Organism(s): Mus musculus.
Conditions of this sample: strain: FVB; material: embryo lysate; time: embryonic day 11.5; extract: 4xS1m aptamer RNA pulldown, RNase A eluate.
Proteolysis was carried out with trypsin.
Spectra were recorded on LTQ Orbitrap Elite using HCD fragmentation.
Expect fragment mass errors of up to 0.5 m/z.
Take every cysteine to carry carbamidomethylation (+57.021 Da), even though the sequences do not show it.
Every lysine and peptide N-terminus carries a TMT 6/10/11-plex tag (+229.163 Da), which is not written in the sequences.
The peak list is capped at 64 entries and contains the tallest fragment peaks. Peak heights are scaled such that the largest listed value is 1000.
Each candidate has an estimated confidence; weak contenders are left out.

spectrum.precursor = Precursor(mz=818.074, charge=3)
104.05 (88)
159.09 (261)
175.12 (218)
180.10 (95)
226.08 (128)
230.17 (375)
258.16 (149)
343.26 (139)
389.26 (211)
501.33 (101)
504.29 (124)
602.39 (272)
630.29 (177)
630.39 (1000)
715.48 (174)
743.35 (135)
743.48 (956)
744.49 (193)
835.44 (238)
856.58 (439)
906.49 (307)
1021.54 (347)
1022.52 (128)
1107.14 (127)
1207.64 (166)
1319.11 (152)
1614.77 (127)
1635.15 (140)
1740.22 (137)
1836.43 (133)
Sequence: LASEILM[+15.9949]QNWDAAMEDLTR
ID confidence: 0.99
Mods: oxidation on M7 | Calculated monoisotopic mass: 2451.1977 Da | Intensity explained: 76% | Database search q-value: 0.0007 | Protein: Eukaryotic translation initiation factor 3 subunit E (Eif3e, P60229) | Neutral mass: 2451.200 Da
Interpreted peaks: 104.05 = imm. M | 159.09 = imm. W | 175.12 = y1 | 258.16 = y2-H2O | 343.26 = b1 | 389.26 = y3 | 501.33 = b3 | 504.29 = y4 | 602.39 = a4 | 630.39 = b4 | 715.48 = a5 | 743.48 = b5 | 744.49 = b5 isotope | 835.44 = y7 | 856.58 = b6 | 906.49 = y8 | 1021.54 = y9 | 1022.52 = y9 isotope | 1207.64 = y10